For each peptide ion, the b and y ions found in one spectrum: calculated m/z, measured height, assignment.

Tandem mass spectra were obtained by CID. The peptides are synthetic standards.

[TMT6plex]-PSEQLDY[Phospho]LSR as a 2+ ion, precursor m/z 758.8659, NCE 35
262.151 2 y2
375.235 2 y3
414.255 5 b2
543.298 16 b3
618.265 100 y4
671.356 16 b4
733.292 12 y5
784.440 7 b5
846.376 9 y6
899.467 69 b6
974.434 1 y7
1103.477 2 y8
1142.497 17 b7
1190.509 5 y9
1255.581 7 b8
1342.613 8 b9

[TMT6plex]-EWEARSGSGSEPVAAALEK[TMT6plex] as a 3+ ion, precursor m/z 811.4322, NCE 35
359.213 8 b1
376.276 32 y1
451.240 5 b5²⁺
494.756 2 b6²⁺
505.318 44 y2
514.321 9 y8²⁺
523.267 2 b7²⁺
545.292 7 b2
566.783 2 b8²⁺
578.842 2 y9²⁺
595.294 5 b9²⁺
618.402 44 y3
638.810 15 b10²⁺
674.335 46 b3
689.440 78 y4
694.385 6 y12²⁺
703.331 84 b11²⁺
745.372 2 b4
751.857 35 b12²⁺
760.477 42 y5
766.412 2 y14²⁺
801.391 39 b13²⁺
831.514 31 y6
836.910 74 b14²⁺
844.462 3 y15²⁺
872.429 84 b15²⁺
879.981 100 y16²⁺
901.473 1 b5
907.947 79 b16²⁺
930.582 6 y7
944.502 3 y17²⁺
964.489 46 b17²⁺
988.505 2 b6
1027.635 59 y8
1029.010 51 b18²⁺
1037.542 35 y18²⁺
1045.526 1 b7
1132.558 1 b8
1156.677 2 y9
1189.580 1 b9
1243.710 3 y10
1276.612 2 b10
1387.763 2 y12
1405.655 10 b11
1444.785 2 y13
1531.817 1 y14
1601.776 1 b13

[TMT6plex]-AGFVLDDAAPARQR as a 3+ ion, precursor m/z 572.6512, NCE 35
175.119 4 y1
230.143 7 y3²⁺
301.207 3 b1
303.178 3 y2
314.188 14 y5²⁺
349.706 6 y6²⁺
358.229 2 b2
385.225 100 y7²⁺
442.738 50 y8²⁺
459.279 2 y3
500.252 4 y9²⁺
505.297 11 b3
530.316 8 y4
556.794 5 y10²⁺
604.366 28 b4
606.328 4 y11²⁺
627.369 10 y5
679.862 2 y12²⁺
698.406 2 y6
707.388 9 b12²⁺
708.373 10 y13²⁺
717.450 10 b5
769.443 3 y7
771.417 17 b13²⁺
832.477 39 b6
884.470 2 y8
947.504 45 b7
1018.541 5 b8
1089.578 3 b9

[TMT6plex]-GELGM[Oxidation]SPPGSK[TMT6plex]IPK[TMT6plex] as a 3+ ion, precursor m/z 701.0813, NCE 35
287.192 4 b1
376.276 10 y1
416.234 25 b2
472.339 13 y4²⁺
473.328 100 y2
515.855 6 y5²⁺
529.318 16 b3
544.366 6 y6²⁺
586.413 28 y3
592.892 11 y7²⁺
641.418 75 y8²⁺
684.934 29 y9²⁺
733.375 9 b5
758.416 44 b11²⁺
786.963 18 y11²⁺
814.958 70 b12²⁺
820.407 25 b6
843.505 21 y12²⁺
863.484 4 b13²⁺
908.026 4 y13²⁺
943.670 14 y4
1030.703 3 y5
1071.534 1 b9
1087.724 5 y6
1158.566 1 b10
1184.777 8 y7
1281.829 4 y8

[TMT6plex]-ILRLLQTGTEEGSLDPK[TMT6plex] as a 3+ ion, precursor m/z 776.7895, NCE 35
343.254 1 b1
376.276 6 y1
456.338 2 b2
473.328 51 y2
483.837 1 b6²⁺
562.871 3 b8²⁺
588.355 4 y3
602.817 1 y9²⁺
612.439 2 b3
613.395 3 b9²⁺
631.327 3 y10²⁺
677.916 9 b10²⁺
701.440 3 y4
725.523 3 b4
742.438 11 b11²⁺
745.880 4 y12²⁺
788.472 1 y5
814.464 9 b13²⁺
838.608 3 b5
845.493 3 y6
871.006 7 b14²⁺
928.520 100 b15²⁺
937.015 1 y15²⁺
966.666 2 b6
974.536 2 y7
977.046 2 b16²⁺
993.557 1 y16²⁺
1067.714 2 b7

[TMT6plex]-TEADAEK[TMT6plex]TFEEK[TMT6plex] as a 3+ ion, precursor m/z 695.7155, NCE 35
331.218 6 b1
376.276 20 y1
460.260 17 b2
505.318 23 y2
531.298 5 b3
602.335 29 b7²⁺
620.371 31 y6²⁺
634.361 12 y3
646.325 99 b4
652.859 10 b8²⁺
684.892 6 y7²⁺
717.362 9 b5
720.411 100 y8²⁺
726.393 13 b9²⁺
777.924 12 y9²⁺
781.429 17 y4
790.914 20 b10²⁺
813.443 35 y10²⁺
846.404 23 b6
855.435 31 b11²⁺
877.964 10 y11²⁺
882.477 17 y5

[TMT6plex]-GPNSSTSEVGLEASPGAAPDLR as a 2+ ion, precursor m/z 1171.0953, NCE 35
384.244 2 b2
498.287 16 b3
500.283 31 y4
571.320 12 y5
585.319 6 b4
642.357 1 y6
672.351 10 b5
699.378 10 y7
741.383 2 y15²⁺
773.399 11 b6
796.431 100 y8
860.431 14 b7
883.463 32 y9
922.455 3 y19²⁺
954.500 81 y10
989.474 89 b8
1083.543 36 y11
1088.542 86 b9
1145.564 20 b10
1196.627 13 y12
1253.648 75 y13
1258.648 44 b11
1352.717 57 y14
1387.690 71 b12
1458.727 41 b13
1481.759 14 y15
1545.759 74 b14
1568.792 12 y16
1669.839 13 y17
1756.871 5 y18
1770.871 19 b17
1841.908 28 b18
1843.903 10 y19

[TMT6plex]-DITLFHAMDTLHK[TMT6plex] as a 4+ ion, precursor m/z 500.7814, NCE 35
209.478 2 y3³⁺
257.171 71 y2²⁺
313.713 5 y3²⁺
345.197 6 b1
364.237 66 y4²⁺
376.276 61 y1
394.548 2 y8³⁺
421.750 3 y5²⁺
458.281 5 b2
478.774 43 b6²⁺
481.266 6 y10³⁺
487.271 31 y6²⁺
513.335 45 y2
514.292 39 b7²⁺
522.789 63 y7²⁺
559.329 14 b3
579.813 5 b8²⁺
591.319 3 y8²⁺
626.419 2 y3
637.326 100 b9²⁺
664.853 24 y9²⁺
672.413 45 b4
687.850 33 b10²⁺
721.395 7 y10²⁺
727.466 2 y4
744.392 12 b11²⁺
819.481 45 b5
842.493 2 y5
956.540 1 b6
973.534 1 y6

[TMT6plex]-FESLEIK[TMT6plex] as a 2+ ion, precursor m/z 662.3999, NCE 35
376.276 63 y1
377.239 32 b1
489.360 84 y2
506.281 72 b2
593.313 28 b3
618.402 38 y3
706.397 28 b4
731.486 25 y4
818.518 76 y5
835.440 100 b5
947.561 43 y6
948.524 60 b6

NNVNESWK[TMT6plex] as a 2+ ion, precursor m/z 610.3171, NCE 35
229.093 25 b2
328.162 45 b3
376.276 95 y1
389.718 2 y4²⁺
442.204 9 b4
446.740 3 y5²⁺
496.274 10 y6²⁺
553.296 9 y7²⁺
562.355 70 y2
571.247 44 b5
649.387 77 y3
658.279 18 b6
778.430 31 y4
844.358 18 b7
892.473 100 y5
991.541 23 y6

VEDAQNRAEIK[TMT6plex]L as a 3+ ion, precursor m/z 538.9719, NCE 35
229.118 15 b2
301.726 1 y3²⁺
344.145 4 b3
407.196 3 b7²⁺
415.182 3 b4
442.715 3 b8²⁺
479.816 5 y6²⁺
489.360 26 y2
507.236 22 b9²⁺
543.241 1 b5
563.778 11 b10²⁺
600.867 11 y8²⁺
602.444 12 y3
636.385 20 y9²⁺
657.284 1 b6
693.899 100 y10²⁺
731.486 6 y4
742.407 8 b11²⁺
758.420 21 y11²⁺
802.524 2 y5
884.422 1 b8
1013.465 2 b9

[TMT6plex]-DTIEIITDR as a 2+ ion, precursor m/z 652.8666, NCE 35
290.146 3 y2
345.197 30 b1
373.706 10 y6²⁺
391.194 5 y3
446.245 16 b2
504.278 10 y4
559.329 20 b3
617.362 55 y5
688.371 83 b4
746.404 17 y6
801.456 70 b5
859.488 17 y7
914.540 51 b6
960.536 40 y8
1015.587 10 b7
1130.614 100 b8

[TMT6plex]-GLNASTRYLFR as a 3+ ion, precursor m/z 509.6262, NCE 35
175.119 14 y1
287.192 5 b1
322.187 8 y2
377.722 1 y5²⁺
400.276 10 b2
428.245 4 y6²⁺
435.271 8 y3
465.272 16 b7²⁺
471.761 3 y7²⁺
514.319 17 b3
546.804 17 b8²⁺
564.301 5 y9²⁺
585.356 22 b4
598.335 30 y4
603.346 49 b9²⁺
620.844 3 y10²⁺
672.388 8 b5
676.880 100 b10²⁺
773.435 3 b6

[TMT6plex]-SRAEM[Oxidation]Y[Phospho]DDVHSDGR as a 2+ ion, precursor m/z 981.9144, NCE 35
317.202 1 b1
347.167 3 y3
434.199 6 y4
473.303 6 b2
544.340 8 b3
571.258 13 y5
572.209 3 y9²⁺
645.726 3 y10²⁺
647.255 1 b8²⁺
670.327 100 y6
673.383 20 b4
765.318 3 b10²⁺
785.354 85 y7
808.834 3 b11²⁺
820.418 4 b5
823.817 4 y13²⁺
866.348 7 b12²⁺
894.859 8 b13²⁺
1063.448 4 b6
1143.410 3 y9
1178.475 51 b7
1290.446 8 y10
1293.502 66 b8
1392.570 15 b9
1490.525 5 y12
1529.629 7 b10
1616.661 2 b11
1731.688 49 b12
1788.710 3 b13